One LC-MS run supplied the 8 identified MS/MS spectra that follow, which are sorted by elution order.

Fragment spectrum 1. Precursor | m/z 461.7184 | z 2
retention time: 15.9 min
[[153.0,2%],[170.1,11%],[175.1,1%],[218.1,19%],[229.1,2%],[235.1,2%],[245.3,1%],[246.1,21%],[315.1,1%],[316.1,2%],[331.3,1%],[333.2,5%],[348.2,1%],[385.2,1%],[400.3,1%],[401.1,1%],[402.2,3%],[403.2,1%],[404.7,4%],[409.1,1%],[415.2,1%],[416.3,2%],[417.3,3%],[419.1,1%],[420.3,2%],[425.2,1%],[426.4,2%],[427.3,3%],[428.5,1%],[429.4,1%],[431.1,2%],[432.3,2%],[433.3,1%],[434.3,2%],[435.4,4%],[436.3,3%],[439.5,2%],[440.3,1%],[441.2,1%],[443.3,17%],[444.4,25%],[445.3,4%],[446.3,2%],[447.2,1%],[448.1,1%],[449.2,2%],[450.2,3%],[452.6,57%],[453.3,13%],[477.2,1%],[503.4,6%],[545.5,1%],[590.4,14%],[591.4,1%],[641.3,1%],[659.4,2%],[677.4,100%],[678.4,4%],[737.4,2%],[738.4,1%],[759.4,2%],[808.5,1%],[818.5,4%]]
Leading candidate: NMSSGDIAK
Confidence: very strong
PTMs: none
Chemical formula: C36H63N11O15S
Cleavages seen: 4 of 8
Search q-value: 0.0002
Assigned peaks: a2 or y2 (218.1) | b2 (246.1) | b3 (333.2) | b4-H2O (402.2) | y8++ (404.7) | b4 (420.3) | precursor-H2O++ (452.6) | y5 (503.4) | y6 (590.4) | y6 isotope (591.4) | y7-H2O (659.4) | y7 (677.4) | y7 isotope (678.4)

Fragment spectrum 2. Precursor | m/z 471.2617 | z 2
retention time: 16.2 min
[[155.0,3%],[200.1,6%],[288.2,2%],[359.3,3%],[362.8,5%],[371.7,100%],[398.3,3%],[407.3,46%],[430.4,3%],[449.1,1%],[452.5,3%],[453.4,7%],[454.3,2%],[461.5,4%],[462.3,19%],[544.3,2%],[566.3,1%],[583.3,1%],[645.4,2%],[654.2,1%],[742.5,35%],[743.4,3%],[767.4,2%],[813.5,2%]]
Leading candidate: GAAPTNAALR
Confidence: very strong
PTMs: none
Chemical formula: C39H68N14O13
Cleavages seen: 7 of 9
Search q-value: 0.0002
Assigned peaks: b3 (200.1) | y2 (288.2) | y3 (359.3) | y7-H2O++ (362.8) | y7++ (371.7) | b5 (398.3) | y8++ (407.3) | y4 (430.4) | precursor-H2O++ (462.3) | b7-NH3 (566.3) | b7 (583.3) | y7 (742.5) | y7 isotope (743.4) | b9 (767.4) | y8 (813.5)

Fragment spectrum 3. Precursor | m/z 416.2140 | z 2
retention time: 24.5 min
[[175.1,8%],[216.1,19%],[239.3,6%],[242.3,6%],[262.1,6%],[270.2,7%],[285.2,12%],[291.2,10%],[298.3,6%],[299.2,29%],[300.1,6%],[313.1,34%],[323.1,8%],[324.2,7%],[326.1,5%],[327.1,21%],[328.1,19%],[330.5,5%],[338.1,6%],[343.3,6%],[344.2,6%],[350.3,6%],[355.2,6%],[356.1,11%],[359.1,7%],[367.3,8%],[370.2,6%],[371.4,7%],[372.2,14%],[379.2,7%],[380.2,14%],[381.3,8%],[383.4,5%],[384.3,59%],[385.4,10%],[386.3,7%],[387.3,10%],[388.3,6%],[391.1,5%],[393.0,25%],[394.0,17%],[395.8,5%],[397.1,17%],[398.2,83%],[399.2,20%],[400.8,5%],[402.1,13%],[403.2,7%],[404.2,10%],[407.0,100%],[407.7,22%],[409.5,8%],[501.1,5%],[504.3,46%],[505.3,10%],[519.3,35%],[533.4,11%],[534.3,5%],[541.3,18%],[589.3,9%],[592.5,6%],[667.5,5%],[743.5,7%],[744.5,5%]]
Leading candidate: GAALVENSA
Confidence: strong
PTMs: none
Chemical formula: C34H58N10O14
Cleavages seen: 2 of 8
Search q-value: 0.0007
Assigned peaks: y3 (291.2) | b4 (313.1) | y4-H2O (402.1) | precursor-H2O++ (407.0) | y5 (519.3) | b6 (541.3)

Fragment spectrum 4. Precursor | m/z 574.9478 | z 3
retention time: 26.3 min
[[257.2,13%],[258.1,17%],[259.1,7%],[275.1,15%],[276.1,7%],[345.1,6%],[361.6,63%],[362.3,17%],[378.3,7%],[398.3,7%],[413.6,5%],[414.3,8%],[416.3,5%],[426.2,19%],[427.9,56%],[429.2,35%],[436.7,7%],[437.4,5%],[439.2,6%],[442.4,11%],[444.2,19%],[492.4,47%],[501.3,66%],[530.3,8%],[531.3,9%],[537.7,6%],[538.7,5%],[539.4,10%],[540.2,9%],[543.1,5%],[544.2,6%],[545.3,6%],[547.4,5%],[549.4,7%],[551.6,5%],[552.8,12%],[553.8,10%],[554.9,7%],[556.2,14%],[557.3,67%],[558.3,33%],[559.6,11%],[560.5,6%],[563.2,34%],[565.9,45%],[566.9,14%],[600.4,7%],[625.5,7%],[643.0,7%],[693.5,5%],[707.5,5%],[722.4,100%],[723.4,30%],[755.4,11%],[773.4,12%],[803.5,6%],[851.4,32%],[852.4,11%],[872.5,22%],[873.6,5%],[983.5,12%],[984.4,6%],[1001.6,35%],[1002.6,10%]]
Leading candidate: REVETGTVEPGETYR
Confidence: very strong
PTMs: none
Chemical formula: C72H115N21O28
Cleavages seen: 5 of 14
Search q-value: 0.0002
Assigned peaks: y6++ (361.6) | y7++ (426.2) | b8-H2O++ (427.9) | b8++ (436.7) | y3 (439.2) | b9-H2O++ (492.4) | b9++ (501.3) | b12++ (643.0) | b13++ (693.5) | y6 (722.4) | y6 isotope (723.4) | b7-H2O (755.4) | b7 (773.4) | y7 (851.4) | y7 isotope (852.4) | b8 (872.5) | b8 isotope (873.6) | b9-H2O (983.5) | b9 (1001.6) | b9 isotope (1002.6)

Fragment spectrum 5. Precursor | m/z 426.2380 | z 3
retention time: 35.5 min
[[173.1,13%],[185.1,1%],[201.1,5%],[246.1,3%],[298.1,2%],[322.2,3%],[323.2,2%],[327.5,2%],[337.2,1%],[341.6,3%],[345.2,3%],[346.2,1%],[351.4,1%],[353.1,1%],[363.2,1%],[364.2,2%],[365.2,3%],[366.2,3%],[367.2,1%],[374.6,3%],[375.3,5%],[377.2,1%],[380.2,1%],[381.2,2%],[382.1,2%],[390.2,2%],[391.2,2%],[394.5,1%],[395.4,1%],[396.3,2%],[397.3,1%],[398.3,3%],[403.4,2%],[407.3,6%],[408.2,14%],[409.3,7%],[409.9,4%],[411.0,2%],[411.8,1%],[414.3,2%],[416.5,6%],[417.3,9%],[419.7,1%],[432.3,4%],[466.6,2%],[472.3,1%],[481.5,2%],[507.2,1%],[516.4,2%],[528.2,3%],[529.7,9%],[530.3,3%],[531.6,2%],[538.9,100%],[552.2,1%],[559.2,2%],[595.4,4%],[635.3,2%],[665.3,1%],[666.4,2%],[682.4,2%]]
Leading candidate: SIDRPLYSVAR
Confidence: very strong
PTMs: none
Chemical formula: C56H93N17O17
Cleavages seen: 5 of 10
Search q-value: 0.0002
Assigned peaks: y3++ or a2 (173.1) | b2 (201.1) | y2 (246.1) | y3 (345.2) | y4 (432.3) | y9-H2O++ (529.7) | y9++ (538.9) | b6 (682.4)

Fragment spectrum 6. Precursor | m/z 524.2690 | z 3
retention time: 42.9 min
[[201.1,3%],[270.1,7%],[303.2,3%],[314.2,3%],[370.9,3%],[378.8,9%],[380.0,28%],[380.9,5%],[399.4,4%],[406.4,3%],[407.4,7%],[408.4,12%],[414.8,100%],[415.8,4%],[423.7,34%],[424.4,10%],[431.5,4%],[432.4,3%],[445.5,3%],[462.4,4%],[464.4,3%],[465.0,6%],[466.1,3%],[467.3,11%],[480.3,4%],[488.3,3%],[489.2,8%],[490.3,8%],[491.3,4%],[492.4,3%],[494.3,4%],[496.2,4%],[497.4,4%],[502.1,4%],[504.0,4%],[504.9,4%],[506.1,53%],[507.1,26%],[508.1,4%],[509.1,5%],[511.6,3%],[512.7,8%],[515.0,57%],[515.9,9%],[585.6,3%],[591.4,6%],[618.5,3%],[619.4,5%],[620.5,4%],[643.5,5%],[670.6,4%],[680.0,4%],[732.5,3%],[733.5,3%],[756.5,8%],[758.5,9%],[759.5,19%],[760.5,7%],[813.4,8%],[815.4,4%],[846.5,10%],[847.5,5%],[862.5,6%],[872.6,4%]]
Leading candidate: HTYQLLGPDGSVAGR
Confidence: very strong
PTMs: none
Chemical formula: C68H107N21O22
Cleavages seen: 4 of 14
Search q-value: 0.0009
Assigned peaks: y3 (303.2) | b6++ (378.8) | y8++ (380.0) | y9++ (408.4) | y5 (489.2) | b6 (756.5) | y8 (758.5) | b7 (813.4) | y9 (815.4)

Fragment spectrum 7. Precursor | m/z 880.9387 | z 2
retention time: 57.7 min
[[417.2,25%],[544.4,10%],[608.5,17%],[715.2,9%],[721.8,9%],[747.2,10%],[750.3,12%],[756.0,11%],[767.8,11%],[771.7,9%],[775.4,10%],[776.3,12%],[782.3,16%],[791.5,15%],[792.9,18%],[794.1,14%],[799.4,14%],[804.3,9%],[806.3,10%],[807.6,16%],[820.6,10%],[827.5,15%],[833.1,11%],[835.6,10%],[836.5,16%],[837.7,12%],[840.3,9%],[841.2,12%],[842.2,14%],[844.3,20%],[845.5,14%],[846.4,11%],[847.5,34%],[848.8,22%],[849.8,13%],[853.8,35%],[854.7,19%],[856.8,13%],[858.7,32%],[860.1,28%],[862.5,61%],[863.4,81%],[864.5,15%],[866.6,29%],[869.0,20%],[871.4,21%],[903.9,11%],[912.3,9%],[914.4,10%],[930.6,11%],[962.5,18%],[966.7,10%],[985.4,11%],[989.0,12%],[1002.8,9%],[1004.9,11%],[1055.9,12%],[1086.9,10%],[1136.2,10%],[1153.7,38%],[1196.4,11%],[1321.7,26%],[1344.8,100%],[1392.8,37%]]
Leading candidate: VGLVAPAPAADPDGLPADD
Confidence: strong
PTMs: none
Chemical formula: C77H121N19O28
Cleavages seen: 7 of 18
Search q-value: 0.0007
Assigned peaks: y4 (417.2) | b7 (608.5) | y8 (799.4) | b10 (847.5) | y9 (914.4) | b11 (962.5) | y10 (985.4) | y12 (1153.7) | y14 (1321.7) | b15 (1344.8) | y15 (1392.8)

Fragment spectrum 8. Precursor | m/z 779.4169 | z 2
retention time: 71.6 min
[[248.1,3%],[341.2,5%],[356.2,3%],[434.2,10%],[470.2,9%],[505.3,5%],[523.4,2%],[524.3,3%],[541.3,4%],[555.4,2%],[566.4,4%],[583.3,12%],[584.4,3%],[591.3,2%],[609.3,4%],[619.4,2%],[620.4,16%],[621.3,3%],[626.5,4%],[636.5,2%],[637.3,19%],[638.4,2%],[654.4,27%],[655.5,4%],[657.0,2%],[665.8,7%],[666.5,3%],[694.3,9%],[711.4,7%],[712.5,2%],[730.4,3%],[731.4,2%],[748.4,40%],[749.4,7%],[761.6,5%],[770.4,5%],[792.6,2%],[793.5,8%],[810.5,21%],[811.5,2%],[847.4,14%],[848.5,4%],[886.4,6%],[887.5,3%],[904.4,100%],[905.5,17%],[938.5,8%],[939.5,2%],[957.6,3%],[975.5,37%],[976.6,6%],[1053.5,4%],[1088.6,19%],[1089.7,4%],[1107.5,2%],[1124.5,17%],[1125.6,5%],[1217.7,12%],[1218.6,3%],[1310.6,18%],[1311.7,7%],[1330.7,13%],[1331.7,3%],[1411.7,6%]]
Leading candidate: NILELAGVQDAWTK
Confidence: very strong
PTMs: none
Chemical formula: C70H112N18O22
Cleavages seen: 12 of 13
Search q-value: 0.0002
Assigned peaks: y2 (248.1) | b3 (341.2) | y3 (434.2) | b4 (470.2) | y4 (505.3) | a5 (555.4) | b5-NH3 (566.4) | b5 (583.3) | b5 isotope (584.4) | y11++ (609.3) | y5 (620.4) | y5 isotope (621.3) | a6 (626.5) | b6-NH3 (637.3) | b6-NH3 isotope (638.4) | b6 (654.4) | b6 isotope (655.5) | y12++ (665.8) | b7-NH3 (694.3) | b7 (711.4) | b7 isotope (712.5) | y6-H2O (730.4) | y6 (748.4) | y6 isotope (749.4) | precursor-H2O++ (770.4) | b8-NH3 (793.5) | b8 (810.5) | b8 isotope (811.5) | y7 (847.4) | y7 isotope (848.5) | y8-H2O (886.4) | y8 (904.4) | y8 isotope (905.5) | b9 (938.5) | b9 isotope (939.5) | y9-H2O (957.6) | y9 (975.5) | y9 isotope (976.6) | b10 (1053.5) | y10 (1088.6) | y10 isotope (1089.7) | b11-NH3 (1107.5) | b11 (1124.5) | b11 isotope (1125.6) | y11 (1217.7) | y11 isotope (1218.6) | b12 (1310.6) | b12 isotope (1311.7) | y12 (1330.7) | y12 isotope (1331.7) | b13 (1411.7)

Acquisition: The sample was obtained from Haloferax volcanii. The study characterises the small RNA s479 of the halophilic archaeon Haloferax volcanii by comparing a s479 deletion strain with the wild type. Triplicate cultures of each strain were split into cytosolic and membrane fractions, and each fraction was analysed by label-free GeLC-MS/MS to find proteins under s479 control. The sample: strain: H66; genotype: wild type; material: cells; extract: cytosolic fraction; medium: Hv-Ca medium with uracil; time: exponential phase (OD650 0.6-0.74). Enzyme used for proteolysis: trypsin. Instrument = LTQ Orbitrap Velos; fragmentation = CID. MS2 resolution: low (0.5 m/z tolerance).